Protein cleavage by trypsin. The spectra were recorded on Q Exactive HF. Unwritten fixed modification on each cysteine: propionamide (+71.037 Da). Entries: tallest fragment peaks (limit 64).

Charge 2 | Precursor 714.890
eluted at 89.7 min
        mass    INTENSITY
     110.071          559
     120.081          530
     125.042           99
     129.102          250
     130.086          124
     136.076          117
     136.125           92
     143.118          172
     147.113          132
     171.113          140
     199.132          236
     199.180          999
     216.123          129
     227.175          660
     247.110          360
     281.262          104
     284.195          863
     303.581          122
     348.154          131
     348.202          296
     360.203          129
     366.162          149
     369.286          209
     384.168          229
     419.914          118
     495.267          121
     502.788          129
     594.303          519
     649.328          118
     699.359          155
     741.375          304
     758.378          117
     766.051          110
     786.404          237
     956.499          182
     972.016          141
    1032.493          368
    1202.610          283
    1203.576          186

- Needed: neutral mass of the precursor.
  Computed: 1427.765 Da. Method: (m/z − 1.00728) × 2.

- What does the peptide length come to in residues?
  Length: 13 residues.

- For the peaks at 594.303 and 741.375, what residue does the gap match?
  A residue mass of 147.068, that of phenylalanine (F), matches the observed gap of 147.072.

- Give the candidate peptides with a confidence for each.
  LLGLSGFFPLHPM (99%)

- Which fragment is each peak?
  a2 199.18 | b3 284.20 | b2 227.18 | immonium H 110.07 | immonium F 120.08 | y5 594.30 | y9 1032.49 | y2 247.11 | y6 741.38 | internal-PLH 348.20 | y11 1202.61 | y3 384.17 | internal-LG-CO 143.12 | internal-LG 171.11 | internal-FPLH 495.27

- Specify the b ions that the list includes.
  b2 and b3.

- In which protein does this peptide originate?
  Small ribosomal subunit protein bS16m (MRPS16, P82915), residues 90 to 102.

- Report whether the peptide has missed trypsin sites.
  There are none.